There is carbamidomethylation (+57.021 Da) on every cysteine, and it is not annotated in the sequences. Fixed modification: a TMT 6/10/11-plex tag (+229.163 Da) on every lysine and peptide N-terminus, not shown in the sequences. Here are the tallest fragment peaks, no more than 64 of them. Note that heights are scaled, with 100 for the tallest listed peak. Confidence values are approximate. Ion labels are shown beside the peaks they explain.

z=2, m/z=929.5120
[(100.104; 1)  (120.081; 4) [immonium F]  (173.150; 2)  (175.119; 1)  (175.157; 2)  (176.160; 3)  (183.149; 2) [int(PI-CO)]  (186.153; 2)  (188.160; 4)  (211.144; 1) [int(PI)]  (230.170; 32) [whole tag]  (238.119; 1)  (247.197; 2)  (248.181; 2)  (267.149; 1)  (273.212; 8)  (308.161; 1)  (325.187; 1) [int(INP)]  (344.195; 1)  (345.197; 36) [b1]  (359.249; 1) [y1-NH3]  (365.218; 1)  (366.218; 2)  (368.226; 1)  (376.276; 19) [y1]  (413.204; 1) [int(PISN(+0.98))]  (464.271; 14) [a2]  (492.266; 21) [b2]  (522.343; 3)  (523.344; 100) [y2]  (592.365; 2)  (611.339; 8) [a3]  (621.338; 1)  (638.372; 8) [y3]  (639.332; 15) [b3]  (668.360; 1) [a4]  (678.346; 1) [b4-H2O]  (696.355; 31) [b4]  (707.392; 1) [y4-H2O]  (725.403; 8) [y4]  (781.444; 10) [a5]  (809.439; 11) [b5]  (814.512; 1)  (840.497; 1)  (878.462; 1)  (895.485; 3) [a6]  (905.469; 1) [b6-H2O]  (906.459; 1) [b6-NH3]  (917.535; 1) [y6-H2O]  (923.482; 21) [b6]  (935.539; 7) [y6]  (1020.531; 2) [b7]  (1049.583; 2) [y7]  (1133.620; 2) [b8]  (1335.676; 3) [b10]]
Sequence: DFFGINPISN(+0.98)FK
Match confidence: 99%
Mods: deamidation on N10
Elemental formula: C83[13C]8H134N16[15N]2O23
Precursor mass error: +0.9 ppm
Bond coverage: 11 of 11
Source protein: Sarcalumenin (Srl, Q7TQ48)
Residues: 402-413
Organism: Mus musculus
Observed mass: 1857.009 Da

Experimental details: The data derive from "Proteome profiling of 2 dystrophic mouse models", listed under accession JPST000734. Species: Mus musculus. Recorded for this sample: strain: C57BL/6 background; material: tibialis anterior muscle; health: mixed: healthy and Duchenne muscular dystrophy models; multiplexed genotypes: wild type, mdx, mdx52 (3 mice each); fraction: IEF fraction 11. Proteolysis was carried out with trypsin. Mass spectrometer: Q Exactive. Fragmentation method: HCD.